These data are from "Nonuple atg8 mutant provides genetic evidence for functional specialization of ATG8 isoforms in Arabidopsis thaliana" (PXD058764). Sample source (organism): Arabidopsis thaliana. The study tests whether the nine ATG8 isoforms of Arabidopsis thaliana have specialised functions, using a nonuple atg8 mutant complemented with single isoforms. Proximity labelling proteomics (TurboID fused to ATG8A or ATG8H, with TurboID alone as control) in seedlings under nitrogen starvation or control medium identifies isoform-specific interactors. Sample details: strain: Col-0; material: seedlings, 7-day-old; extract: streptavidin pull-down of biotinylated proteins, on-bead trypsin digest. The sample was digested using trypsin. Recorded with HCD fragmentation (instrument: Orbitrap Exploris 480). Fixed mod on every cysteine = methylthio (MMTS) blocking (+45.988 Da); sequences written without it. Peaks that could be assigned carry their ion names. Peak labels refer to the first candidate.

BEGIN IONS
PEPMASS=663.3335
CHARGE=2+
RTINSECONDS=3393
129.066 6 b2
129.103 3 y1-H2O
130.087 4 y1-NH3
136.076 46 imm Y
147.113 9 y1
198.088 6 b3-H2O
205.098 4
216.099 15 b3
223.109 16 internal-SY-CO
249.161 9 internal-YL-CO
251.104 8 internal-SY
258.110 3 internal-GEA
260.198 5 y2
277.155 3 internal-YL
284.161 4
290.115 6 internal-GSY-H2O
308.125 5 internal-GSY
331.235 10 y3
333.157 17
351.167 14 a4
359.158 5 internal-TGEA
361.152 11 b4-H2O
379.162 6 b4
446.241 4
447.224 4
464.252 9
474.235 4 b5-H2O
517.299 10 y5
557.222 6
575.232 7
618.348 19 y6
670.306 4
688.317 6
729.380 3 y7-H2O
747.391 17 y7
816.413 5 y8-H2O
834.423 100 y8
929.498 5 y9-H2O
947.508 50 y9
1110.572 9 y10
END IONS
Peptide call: AGSYLSETGEAIK (secure, 99%)
Chemical formula: C57H92N14O22
Calculated mass: 1324.6511 Da
Backbone bonds with an ion: 10 of 12
Precursor neutral mass: 1324.652 Da
Order not fixed by the main ion series: A1-G2, G9-E10